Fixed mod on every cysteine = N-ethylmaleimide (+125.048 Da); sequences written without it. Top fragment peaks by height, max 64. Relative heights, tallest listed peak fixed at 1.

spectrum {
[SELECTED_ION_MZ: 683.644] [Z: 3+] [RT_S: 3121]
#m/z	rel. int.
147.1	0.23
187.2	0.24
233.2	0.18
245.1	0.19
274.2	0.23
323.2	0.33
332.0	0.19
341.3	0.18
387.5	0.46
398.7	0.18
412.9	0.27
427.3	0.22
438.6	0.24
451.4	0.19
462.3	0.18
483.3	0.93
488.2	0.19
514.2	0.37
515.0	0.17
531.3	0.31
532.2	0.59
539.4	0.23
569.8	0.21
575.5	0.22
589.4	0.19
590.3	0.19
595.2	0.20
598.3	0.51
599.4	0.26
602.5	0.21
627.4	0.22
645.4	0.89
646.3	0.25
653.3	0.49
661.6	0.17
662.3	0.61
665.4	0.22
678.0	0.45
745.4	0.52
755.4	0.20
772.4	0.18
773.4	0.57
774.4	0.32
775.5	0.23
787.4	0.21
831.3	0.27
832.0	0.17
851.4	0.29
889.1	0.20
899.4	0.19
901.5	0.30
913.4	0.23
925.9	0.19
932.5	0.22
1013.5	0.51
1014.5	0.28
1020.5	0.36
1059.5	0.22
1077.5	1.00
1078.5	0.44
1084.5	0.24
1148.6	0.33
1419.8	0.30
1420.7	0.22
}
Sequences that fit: {"TPM[+15.9949]SVLQQAGGSMM[+15.9949]DGPGPR": "95%"}
Chemical formula: C82H137N25O30S3 | Theoretical neutral mass: 2047.9125 Da | Share of listed intensity explained: 48% | Taxon: Homo sapiens | Neutral mass: 2047.910 Da
Matched peaks: b6(2+) 323.2; b8(2+) 451.4; y5 483.3; b5 532.2; y11(2+) 539.4; y6 598.3; y6 iso1 599.4; b6-18 627.4; b6 645.4; b6 iso1 646.3; b13(2+) 653.3; parent-18(3+) 678.0; y7 745.4; b7-18 755.4; b7 773.4; b7 iso1 774.4; b8 901.5; y18(2+) 925.9; y10 1020.5; y11 1077.5; y11 iso1 1078.5; y12 1148.6

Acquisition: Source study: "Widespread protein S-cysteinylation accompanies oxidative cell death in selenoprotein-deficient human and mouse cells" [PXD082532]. The study's record names Homo sapiens and Mus musculus. Proteins were digested with trypsin. Instrument: Orbitrap Fusion Lumos; fragmentation: HCD. MS2 resolution: low (0.5 m/z tolerance).